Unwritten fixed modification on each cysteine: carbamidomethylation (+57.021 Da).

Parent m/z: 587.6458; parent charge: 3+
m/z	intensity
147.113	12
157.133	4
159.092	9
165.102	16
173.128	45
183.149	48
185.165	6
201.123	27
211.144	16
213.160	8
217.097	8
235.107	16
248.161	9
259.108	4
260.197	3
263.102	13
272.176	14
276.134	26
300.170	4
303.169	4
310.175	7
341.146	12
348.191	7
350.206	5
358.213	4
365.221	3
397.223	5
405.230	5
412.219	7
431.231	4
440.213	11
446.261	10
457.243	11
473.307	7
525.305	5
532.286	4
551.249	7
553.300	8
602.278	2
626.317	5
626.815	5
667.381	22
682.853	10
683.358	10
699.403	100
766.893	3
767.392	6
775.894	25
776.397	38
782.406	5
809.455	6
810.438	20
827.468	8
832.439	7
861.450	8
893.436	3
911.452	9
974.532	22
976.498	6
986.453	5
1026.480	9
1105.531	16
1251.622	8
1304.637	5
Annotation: 147.113 is y1 | 248.161 is y2 | 446.261 is y4 | 1251.622 is y10 | 626.317 is y10++ | 682.853 is y11++ | 775.894 is y12++ | 832.439 is y13++ | 211.144 is b2 | 397.223 is b3 | 766.893 is y12-H2O++ | 183.149 is a2 | 159.092 is Imm-W | 626.815 is y10++ isotope | 683.358 is y11++ isotope | 767.392 is y12-H2O++ isotope | 776.397 is y12++ isotope
Peptide: PIWIYDRLEEPTTK (confidence 99%)
Mods: none; Theoretical neutral mass: 1759.9145 Da; Error: +0.6 ppm; Share of listed intensity explained: 29%; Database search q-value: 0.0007

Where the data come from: Cleaved with trypsin. The experiment used HCD for fragmentation.